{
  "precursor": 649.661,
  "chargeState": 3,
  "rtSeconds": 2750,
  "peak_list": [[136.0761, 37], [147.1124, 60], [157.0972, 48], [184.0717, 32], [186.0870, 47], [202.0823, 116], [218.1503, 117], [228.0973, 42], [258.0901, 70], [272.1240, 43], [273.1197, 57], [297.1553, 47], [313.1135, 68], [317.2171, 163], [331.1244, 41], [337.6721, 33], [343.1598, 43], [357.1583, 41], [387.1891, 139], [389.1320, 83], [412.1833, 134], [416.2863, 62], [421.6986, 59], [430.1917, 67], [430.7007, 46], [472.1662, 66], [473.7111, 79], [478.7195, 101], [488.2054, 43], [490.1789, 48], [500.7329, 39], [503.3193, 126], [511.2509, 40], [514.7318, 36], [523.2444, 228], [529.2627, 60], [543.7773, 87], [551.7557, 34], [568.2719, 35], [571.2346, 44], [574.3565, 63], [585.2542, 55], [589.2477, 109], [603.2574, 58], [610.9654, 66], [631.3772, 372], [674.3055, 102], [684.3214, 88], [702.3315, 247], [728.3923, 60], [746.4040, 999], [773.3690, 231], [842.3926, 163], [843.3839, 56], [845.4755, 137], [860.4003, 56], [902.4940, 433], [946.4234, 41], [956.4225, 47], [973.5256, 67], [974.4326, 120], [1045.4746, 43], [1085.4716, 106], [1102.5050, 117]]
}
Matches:
1. VPC(cam)MTIASNAGVDGASVVAK	probable
2. PVC(cam)MTIASNAGVDGASVVAK	unlikely
Mods: carbamidomethylation on C3; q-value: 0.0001; Species: Psylliodes chrysocephalus; Neutral mass: 1945.961 Da
Fragment assignments (top candidate): y1 at 147.11, internal GV at 157.10, internal SN-H2O at 184.07, internal NA at 186.09, internal SN at 202.08, y2 at 218.15, internal PC(cam) at 258.09, internal GVD at 272.12, internal ASN at 273.12, y3 at 317.22, internal DGAS at 331.12, internal AGVD at 343.16, b3 at 357.16, internal PC(cam)M at 389.13, y4 at 416.29, b4 at 488.21, internal PC(cam)MT at 490.18, y5 at 503.32, b5-H2O at 571.23, y6 at 574.36, b5 at 589.25, y7 at 631.38, b6-H2O at 684.32, b6 at 702.33, y8-H2O at 728.39, y8 at 746.40, b7 at 773.37, b8-H2O at 842.39, y9 at 845.48, b8 at 860.40, y10 at 902.49, b9-H2O at 956.42, y11 at 973.53, b9 at 974.43, b10 at 1045.47, b11-NH3 at 1085.47, b11 at 1102.51

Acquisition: Source species: Psylliodes chrysocephalus. Recorded for this sample: material: whole body, adult females (pool of 4). Protease used: trypsin. Instrument and fragmentation method: Q Exactive, HCD.